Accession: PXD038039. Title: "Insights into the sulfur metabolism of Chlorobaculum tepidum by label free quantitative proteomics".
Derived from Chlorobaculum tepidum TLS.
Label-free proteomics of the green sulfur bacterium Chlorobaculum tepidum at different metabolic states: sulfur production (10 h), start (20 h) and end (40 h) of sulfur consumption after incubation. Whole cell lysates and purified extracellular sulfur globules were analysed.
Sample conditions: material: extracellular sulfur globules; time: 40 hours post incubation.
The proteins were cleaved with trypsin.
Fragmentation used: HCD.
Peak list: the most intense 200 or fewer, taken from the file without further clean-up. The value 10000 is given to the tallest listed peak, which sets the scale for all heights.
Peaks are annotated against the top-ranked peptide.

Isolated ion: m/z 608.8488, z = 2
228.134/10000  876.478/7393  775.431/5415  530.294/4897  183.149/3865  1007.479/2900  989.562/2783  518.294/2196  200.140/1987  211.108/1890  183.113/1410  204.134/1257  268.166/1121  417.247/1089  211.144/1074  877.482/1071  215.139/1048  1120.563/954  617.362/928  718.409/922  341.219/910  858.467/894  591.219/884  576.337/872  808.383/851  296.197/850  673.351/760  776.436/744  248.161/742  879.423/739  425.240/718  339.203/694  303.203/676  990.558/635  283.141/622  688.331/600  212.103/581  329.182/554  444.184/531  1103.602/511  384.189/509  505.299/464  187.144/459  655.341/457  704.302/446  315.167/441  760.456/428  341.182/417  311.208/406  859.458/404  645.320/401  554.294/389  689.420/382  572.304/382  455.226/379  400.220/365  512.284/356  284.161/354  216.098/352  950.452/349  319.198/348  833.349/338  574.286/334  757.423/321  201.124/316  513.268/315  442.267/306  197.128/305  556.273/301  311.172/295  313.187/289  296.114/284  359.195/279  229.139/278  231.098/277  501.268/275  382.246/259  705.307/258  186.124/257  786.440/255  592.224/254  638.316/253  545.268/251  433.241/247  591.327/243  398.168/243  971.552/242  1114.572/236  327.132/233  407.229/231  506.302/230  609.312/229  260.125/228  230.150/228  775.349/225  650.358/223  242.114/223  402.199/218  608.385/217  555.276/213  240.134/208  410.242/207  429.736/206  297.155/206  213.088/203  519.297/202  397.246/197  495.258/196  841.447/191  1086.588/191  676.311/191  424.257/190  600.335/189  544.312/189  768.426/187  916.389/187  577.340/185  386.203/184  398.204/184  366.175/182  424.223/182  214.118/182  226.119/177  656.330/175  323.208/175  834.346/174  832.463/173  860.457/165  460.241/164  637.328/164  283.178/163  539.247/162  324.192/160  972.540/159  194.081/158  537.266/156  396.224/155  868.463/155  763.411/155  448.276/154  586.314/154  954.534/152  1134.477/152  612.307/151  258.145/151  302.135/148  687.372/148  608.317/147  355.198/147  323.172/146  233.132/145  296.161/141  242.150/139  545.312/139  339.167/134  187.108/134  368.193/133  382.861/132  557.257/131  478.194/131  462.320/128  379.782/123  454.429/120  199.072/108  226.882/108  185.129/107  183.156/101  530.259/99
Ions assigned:
204.134: y2
303.203: y3
417.247: y4
518.294: y5
617.362: y6
718.409: y7
775.431: y8
876.478: y9
989.562: y10
1103.602: y11
228.134: b2
341.219: b3
442.267: b4
600.335: b6
186.124: y2-H2O
187.108: y2-NH3
400.220: y4-NH3
501.268: y5-NH3
757.423: y8-H2O
858.467: y9-H2O
859.458: y9-NH3
429.736: y9-H2O²⁺
971.552: y10-H2O
972.540: y10-NH3
1086.588: y11-NH3
211.108: b2-NH3
323.208: b3-H2O
324.192: b3-NH3
424.257: b4-H2O
425.240: b4-NH3
200.140: a2
183.113: TV-H2O internal
187.144: IT-CO internal
197.128: IT-H2O internal
201.124: TV internal
214.118: NV internal
215.139: IT internal
216.098: TN internal
240.134: GTV-H2O internal
242.114: TGT-H2O internal
258.145: GTV internal
260.125: TGT internal
297.155: VTN-H2O internal
311.172: NIT-H2O internal
315.167: VTN internal
329.182: NIT internal
359.195: TGTV internal
386.203: NITG internal
229.139: b2 isotope
519.297: y5 isotope
776.436: y8 isotope
860.457: y9-NH3 isotope
877.482: y9 isotope
990.558: y10 isotope
Plausible peptides: {"LNITGTVTNVGK": "99%"}
Elemental formula: C52H93N15O18 | Calculated mass: 1215.6823 Da | Precursor error: +0.6 ppm | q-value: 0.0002 | Protein: CARDB domain-containing protein (CT0686, Q8KEK2) | Neutral mass: 1215.683 Da | Residues whose order the peaks leave open: G11-K12